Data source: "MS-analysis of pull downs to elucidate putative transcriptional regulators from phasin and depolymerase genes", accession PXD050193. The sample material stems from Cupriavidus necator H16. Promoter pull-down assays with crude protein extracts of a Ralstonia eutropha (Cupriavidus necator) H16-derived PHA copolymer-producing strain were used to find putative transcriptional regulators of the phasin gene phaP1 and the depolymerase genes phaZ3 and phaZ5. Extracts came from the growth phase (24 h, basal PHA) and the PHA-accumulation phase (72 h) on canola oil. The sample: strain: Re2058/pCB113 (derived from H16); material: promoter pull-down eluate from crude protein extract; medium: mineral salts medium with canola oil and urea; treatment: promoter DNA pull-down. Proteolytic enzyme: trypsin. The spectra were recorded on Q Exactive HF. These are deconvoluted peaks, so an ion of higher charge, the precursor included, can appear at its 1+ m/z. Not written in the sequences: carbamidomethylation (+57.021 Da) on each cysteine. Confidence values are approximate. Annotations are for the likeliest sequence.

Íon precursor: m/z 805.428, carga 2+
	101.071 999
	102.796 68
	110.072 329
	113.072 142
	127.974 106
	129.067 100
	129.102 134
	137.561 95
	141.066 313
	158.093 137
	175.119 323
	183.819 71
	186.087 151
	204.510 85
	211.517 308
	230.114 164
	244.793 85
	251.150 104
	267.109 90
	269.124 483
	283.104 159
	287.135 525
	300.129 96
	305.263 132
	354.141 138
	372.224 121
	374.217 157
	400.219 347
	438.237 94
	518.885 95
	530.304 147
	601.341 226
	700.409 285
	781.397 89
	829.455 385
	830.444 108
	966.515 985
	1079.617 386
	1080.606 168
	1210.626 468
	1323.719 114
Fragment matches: 175.119 is y1+, 374.217 is y4+, 530.304 is y6+, 601.341 is y7+, 700.409 is y8+, 829.455 is y9+, 966.515 is y10+, 1210.626 is y12+, 1323.719 is y13+, 287.135 is b3+, 400.219 is b4+, 781.397 is b7+, 158.093 is y1-NH3+, 141.066 is b2-H2O+, 269.124 is b3-H2O+, 372.224 is a4+, 129.067 is int(AG), 230.114 is int(TQ), 251.150 is int(LH), 267.109 is int(HE), 101.071 is imm Q, 110.072 is imm H
Candidates:
- GTQLMLHEVAGVGAAR (secure, 99%)
Molecular formula: C68H116N22O21S; Theoretical neutral mass: 1608.8406 Da; Matched intensity: 72%; Measured neutral mass: 1608.841 Da; Stretches of unproven order: G1-Q3, M5-L6, G11-V12, G13-A15